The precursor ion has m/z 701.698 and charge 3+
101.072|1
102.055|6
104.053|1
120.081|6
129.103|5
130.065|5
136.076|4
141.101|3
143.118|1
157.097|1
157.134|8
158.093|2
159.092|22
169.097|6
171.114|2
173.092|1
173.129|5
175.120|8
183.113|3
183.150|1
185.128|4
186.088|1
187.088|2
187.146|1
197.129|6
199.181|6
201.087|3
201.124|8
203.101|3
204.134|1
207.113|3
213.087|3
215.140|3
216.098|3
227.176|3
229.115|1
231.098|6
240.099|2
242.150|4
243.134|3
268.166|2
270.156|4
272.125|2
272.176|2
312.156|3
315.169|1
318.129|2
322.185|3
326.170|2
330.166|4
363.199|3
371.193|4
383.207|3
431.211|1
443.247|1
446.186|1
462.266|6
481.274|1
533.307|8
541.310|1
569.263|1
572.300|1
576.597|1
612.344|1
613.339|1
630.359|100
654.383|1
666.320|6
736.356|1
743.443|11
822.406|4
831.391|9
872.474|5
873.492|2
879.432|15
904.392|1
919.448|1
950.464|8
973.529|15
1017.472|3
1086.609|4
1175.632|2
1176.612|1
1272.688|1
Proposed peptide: LSELEQMWLTELPAVTSR
Confidence in the match: 99%
Modifications: none | Formula: C93H151N23O30S | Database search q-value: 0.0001 | Measured neutral mass: 2102.072 Da | Order taken from the database: L1-S2, Q6-M7, T16-S17
Annotated peaks: imm. Q (101.072); imm. E (102.055); imm. M (104.053); int(PA-CO) (141.101); int(AV-CO) (143.118); y1-NH3 (158.093); imm. W (159.092); int(PA) (169.097); int(AV) (171.114); a2 (173.129); y1 (175.120); b2-H2O (183.113); int(LT-CO) (187.146); int(LT-H2O) (197.129); b2 (201.124); int(TE-CO) (203.101); int(TE-H2O) (213.087); int(LT) (215.140); int(TE) (231.098); int(EL) (243.134); int(PAV) (268.166); b3-H2O (312.156); int(MW) (318.129); b3 (330.166); y3 (363.199); int(LEQ) (371.193); int(MWL) (431.211); b4 (443.247); int(QMW) (446.186); y4 (462.266); y5 (533.307); b5 (572.300); y6-H2O (612.344); y6-NH3 (613.339); y6 (630.359); y7 (743.443); y14-NH3++ (822.406); b7 (831.391); y8 (872.474); y9 (973.529); b8 (1017.472); y10 (1086.609); y11 (1272.688)

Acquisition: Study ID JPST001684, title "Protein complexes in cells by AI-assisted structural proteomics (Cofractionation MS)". The sample originates from Bacillus subtilis subsp. subtilis str. 168. Sample details: strain: 168. Protease used: trypsin. Data acquired on Q Exactive.